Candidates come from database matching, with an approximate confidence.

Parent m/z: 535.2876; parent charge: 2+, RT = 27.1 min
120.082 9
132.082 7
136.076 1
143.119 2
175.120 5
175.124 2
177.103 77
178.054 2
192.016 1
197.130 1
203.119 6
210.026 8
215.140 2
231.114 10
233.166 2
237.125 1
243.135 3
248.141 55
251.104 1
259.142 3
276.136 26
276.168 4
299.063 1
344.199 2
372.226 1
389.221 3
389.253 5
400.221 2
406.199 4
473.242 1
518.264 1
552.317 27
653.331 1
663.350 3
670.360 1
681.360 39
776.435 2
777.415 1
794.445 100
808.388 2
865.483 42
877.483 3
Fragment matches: 175.120 (y1); 276.168 (y2); 389.253 (y3); 552.317 (y4); 681.360 (y5); 794.445 (y6); 865.483 (y7); 276.136 (b2); 389.221 (b3); 518.264 (b4); 259.142 (y2-NH3); 372.226 (y3-NH3); 663.350 (y5-H2O); 776.435 (y6-H2O); 777.415 (y6-NH3); 177.103 (a1); 248.141 (a2); 197.130 (internal-IT-H2O); 215.140 (internal-IT); 243.135 (internal-LE); 406.199 (internal-LEY); 120.082 (immonium F); 136.076 (immonium Y)
Best hit: [Carbamidomethyl]-FALEYITR
Posterior probability: 85%
Also possible: anything else (15%)
Modified residues: carbamidomethylation on the N-terminus | Chemical formula: C50H76N12O14 | Precursor error: +0.2 ppm | Share of listed intensity explained: 88% | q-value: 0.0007

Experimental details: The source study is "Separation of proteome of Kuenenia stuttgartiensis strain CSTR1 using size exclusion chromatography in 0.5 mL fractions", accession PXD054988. Source organism: Candidatus Kuenenia stuttgartensis. Recorded for this sample: run type: fraction series; strain: CSTR1; material: cell extract; extract: size exclusion fraction F3 (0.5 mL); fraction: F3. Proteins were cut into peptides with trypsin. Mass spectrometer Orbitrap Fusion, fragmentation HCD.